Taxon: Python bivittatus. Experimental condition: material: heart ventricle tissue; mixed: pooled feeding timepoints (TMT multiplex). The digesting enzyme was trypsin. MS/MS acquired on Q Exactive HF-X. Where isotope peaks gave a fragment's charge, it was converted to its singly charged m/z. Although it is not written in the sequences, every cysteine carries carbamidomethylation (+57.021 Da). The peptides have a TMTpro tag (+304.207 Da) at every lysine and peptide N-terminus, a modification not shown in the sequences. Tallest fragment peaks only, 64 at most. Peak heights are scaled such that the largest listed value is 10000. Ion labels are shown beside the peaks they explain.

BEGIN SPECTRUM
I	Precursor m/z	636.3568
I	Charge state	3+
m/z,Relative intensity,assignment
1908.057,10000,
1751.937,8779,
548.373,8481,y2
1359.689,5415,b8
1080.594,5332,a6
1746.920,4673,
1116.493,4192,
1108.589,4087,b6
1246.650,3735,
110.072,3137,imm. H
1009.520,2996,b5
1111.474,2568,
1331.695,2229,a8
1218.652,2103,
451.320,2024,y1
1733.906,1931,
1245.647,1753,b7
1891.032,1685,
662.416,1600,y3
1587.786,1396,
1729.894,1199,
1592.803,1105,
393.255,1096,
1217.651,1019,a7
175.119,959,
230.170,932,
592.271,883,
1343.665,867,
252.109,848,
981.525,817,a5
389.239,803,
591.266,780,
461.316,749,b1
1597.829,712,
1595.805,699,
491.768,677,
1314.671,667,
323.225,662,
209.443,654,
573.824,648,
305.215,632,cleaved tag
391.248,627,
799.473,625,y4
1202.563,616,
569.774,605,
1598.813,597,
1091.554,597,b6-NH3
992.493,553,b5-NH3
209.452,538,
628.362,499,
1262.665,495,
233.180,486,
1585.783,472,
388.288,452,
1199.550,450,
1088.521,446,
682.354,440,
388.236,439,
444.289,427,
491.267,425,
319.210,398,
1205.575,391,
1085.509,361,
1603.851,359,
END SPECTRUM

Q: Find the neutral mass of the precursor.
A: Multiplying (m/z − 1.00728) by 3 gives a neutral mass of 1906.049 Da.

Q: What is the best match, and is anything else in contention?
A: RPYCQVHNPK (confidence 0.99)

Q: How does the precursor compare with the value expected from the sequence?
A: The calculated value is m/z 636.3570, and the resulting error is -0.4 ppm.

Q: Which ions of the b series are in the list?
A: b1, b5, b6, b7 and b8.

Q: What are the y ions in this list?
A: y1, y2, y3 and y4.

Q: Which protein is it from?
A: Nebulin-related-anchoring protein-like (LOC103055167, A0A9F2RCD1), residues 51 to 60.